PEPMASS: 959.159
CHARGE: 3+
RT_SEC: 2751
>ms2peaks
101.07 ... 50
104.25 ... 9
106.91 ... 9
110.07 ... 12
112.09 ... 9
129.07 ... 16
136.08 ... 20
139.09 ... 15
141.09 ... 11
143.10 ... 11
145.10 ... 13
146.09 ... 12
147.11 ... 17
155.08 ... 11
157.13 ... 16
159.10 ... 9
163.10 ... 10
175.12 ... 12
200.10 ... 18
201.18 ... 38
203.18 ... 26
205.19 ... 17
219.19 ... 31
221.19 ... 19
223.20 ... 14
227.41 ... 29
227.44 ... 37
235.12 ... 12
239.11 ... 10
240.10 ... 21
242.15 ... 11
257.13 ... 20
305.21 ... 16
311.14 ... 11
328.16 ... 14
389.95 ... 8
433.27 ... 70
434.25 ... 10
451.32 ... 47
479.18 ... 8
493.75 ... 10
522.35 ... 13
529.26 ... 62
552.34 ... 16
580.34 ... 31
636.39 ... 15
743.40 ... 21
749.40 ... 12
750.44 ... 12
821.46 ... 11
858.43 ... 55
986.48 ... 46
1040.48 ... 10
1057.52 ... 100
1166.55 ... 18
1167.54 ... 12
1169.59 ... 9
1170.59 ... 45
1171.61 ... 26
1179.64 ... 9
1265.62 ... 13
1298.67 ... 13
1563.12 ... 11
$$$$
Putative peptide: [+304.2054]-QFYDQALQQAIVDDDANNAK[+304.2054]
ID confidence: 0.99
Modifications: an iTRAQ 8-plex tag on the N-terminus and an iTRAQ 8-plex tag on K20; Molecular formula: C111[13C]14H195N33[15N]2O42; Calculated monoisotopic mass: 2874.4609 Da; Order not fixed by the main ion series: Q9-I11
Annotation:
b6	1057.52
b1	433.27
b4	858.43
Imm-Q	101.07
y1	451.32
b5	986.48
b7	1170.59
b2	580.34
b3	743.40
Imm-Y	136.08
y8	1166.55
int. QA	200.10
cleaved tag	305.21
a2	552.34
y3	636.39
int. QQA	328.16
y9	1265.62
y2	522.35
b8	1298.67
y4	750.44
int. FY	311.14
int. LQ	242.15
y5	821.46
b6-17	1040.48

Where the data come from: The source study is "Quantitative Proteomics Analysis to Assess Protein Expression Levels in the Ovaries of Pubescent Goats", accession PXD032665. The sample was prepared from Capra hircus. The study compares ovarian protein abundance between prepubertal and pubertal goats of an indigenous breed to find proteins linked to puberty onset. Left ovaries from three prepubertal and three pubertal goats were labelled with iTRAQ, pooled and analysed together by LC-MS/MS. Sample conditions: strain: Anhui white goat; material: ovary; itraq mix: prepubertal and pubertal ovaries. The proteins were cleaved with trypsin. The mass spectrometer was Q Exactive HF.